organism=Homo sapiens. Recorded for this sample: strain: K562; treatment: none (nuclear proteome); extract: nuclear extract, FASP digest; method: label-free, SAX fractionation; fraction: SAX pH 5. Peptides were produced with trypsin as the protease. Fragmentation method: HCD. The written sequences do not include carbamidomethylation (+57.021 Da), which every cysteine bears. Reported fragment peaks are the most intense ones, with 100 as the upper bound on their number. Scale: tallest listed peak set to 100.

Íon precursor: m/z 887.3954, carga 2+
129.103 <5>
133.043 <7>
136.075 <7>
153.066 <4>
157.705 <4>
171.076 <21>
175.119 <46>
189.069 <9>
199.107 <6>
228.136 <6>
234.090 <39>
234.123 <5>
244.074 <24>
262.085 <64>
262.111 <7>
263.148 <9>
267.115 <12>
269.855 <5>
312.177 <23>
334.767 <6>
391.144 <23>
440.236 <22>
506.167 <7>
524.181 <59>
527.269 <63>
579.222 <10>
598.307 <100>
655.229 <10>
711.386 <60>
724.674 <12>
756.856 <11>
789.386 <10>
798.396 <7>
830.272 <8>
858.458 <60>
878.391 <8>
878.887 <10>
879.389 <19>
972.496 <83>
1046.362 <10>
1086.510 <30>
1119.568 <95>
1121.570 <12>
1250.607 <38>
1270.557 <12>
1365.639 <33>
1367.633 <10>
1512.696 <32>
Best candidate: CTFDMFNFLASQHR
Probability: 99%
Competing matches: none
Modified residues: only the fixed ones | Elemental formula: C78H112N22O22S2 | Monoisotopic mass: 1772.7763 Da | Backbone bonds with an ion: 12 of 13 | From protein: Histone-lysine N-methyltransferase 2B (KMT2B, Q9UMN6) | Protein positions: 2519-2532 | Organism: Homo sapiens | Observed mass: 1772.776 Da
Ions assigned:
133.043  a1
175.119  y1
234.090  a2
244.074  b2-H2O
262.085  b2
312.177  y2
391.144  b3-H2O
440.236  y3
506.167  b4-H2O
524.181  b4
527.269  y4
598.307  y5
711.386  y6
756.856  y12²⁺
858.458  y7
878.391  precursor-H2O²⁺
878.887  precursor-NH3²⁺
879.389  precursor-NH3²⁺ M+1
972.496  y8
1119.568  y9
1250.607  y10
1365.639  y11
1512.696  y12